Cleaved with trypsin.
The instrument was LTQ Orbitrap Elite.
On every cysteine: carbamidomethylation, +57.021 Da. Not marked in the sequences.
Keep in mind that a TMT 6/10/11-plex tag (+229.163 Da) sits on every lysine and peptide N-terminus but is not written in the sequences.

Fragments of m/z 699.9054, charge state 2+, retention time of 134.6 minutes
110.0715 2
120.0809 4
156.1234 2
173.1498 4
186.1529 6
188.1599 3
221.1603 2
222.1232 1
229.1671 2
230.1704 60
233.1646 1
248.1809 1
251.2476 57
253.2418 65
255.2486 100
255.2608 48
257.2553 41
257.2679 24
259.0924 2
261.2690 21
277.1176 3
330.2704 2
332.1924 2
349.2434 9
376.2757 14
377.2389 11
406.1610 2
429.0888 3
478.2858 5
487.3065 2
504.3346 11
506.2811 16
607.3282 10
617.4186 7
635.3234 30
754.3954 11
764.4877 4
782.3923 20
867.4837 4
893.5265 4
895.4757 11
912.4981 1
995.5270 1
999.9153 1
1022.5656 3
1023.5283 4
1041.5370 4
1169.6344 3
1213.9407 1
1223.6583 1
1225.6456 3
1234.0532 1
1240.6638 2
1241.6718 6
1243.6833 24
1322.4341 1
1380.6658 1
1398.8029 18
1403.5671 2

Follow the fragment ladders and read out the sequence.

For the precursor at m/z 699.9054 in charge state 2+, the neutral mass is 1397.796 Da.

Stepping through the y ions from the C-terminus, beginning from water plus a proton (19.018):
y1 376.2757: +357.2579 = K(+229.16)
y2 504.3346: +128.0589 = Q
y3 617.4186: +113.0840 = L/I
y4 764.4877: +147.0691 = F
y5 893.5265: +129.0388 = E
y6 1022.5656: +129.0391 = E
Last y ion to whole peptide (MH+): 376.24 = F with the terminal +229.16

b series, read from the N-terminus, beginning at a proton (1.007):
b1 377.2389: +376.2316 = F with the terminal +229.16
b2 506.2811: +129.0422 = E
b3 635.3234: +129.0423 = E
b4 782.3923: +147.0689 = F
b5 895.4757: +113.0834 = L/I
b6 1023.5283: +128.0526 = Q
Delta (MH+ - H2O - last b): 357.26 = K(+229.16)

matched_peptide = FEEFLQK; calculated_mass = 1397.796 Da. The masses do not tell L from I, so that choice is not read from the ladders.

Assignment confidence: 0.99
What each peak is: 376.2757 is y1, 504.3346 is y2, 617.4186 is y3, 764.4877 is y4, 893.5265 is y5, 1022.5656 is y6, 377.2389 is b1, 506.2811 is b2, 635.3234 is b3, 782.3923 is b4, 895.4757 is b5, 1023.5283 is b6, 487.3065 is y2-17, 349.2434 is a1, 478.2858 is a2, 607.3282 is a3, 754.3954 is a4, 867.4837 is a5, 1398.8029 is p, 406.1610 is EEF internal, 120.0809 is imm F, 230.1704 is intact tag